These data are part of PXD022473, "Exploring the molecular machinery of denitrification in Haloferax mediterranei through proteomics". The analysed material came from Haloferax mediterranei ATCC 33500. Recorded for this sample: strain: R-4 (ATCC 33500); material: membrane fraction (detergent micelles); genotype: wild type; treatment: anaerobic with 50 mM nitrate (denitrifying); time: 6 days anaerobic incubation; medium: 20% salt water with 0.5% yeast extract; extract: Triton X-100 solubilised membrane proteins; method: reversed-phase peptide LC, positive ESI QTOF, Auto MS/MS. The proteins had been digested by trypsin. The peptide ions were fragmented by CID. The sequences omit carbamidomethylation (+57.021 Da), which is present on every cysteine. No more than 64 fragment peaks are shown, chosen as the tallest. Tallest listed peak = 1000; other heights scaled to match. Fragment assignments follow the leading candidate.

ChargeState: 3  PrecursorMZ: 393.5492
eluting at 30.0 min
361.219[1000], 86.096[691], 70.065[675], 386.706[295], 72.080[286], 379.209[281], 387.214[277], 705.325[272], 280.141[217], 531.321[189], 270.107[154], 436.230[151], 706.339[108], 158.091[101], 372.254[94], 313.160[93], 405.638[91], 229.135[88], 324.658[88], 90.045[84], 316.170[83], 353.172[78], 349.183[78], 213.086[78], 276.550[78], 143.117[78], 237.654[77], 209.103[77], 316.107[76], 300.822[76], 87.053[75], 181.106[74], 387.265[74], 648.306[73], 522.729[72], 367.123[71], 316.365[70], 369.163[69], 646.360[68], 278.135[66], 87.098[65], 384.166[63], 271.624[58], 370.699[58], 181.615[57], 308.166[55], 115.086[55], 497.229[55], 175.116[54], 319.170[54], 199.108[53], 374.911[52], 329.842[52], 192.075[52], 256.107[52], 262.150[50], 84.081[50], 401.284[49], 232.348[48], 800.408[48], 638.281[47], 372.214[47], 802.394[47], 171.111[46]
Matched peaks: 175.12 -> y1 +R; 262.15 -> y2 +S; 361.22 -> y3 +V; 237.65 -> y4^2 +I; 531.32 -> y5 +G; 646.36 -> y6 +D; 209.10 -> b2 +AH; 280.14 -> b3 +A; 379.21 -> b4 +V; 436.23 -> b5 +G; 648.31 -> b7 +PD; 324.66 -> b7^2; 705.33 -> b8 +G; 353.17 -> b8^2; 158.09 -> y1-NH3; 800.41 -> b9-H2O; 181.11 -> a2; 143.12 -> internal AV-CO; 171.11 -> internal AV; 213.09 -> internal PD; 270.11 -> internal GPD; 70.07 -> immonium P; 72.08 -> immonium V; 86.10 -> immonium L/I; 87.10 -> immonium L/I isotope
Peptide: AHAVGPDGIVSR 99%
Modified residues: none
Formula: C50H83N17O16
Precursor mass error: +4.6 ppm
Backbone bonds with an ion: 10 of 11
Protein match: HVO-0234-like beta-propeller domain-containing protein (HFX_0238, I3R169)
Taxon: Haloferax mediterranei
Order not fixed by the main ion series: A1-H2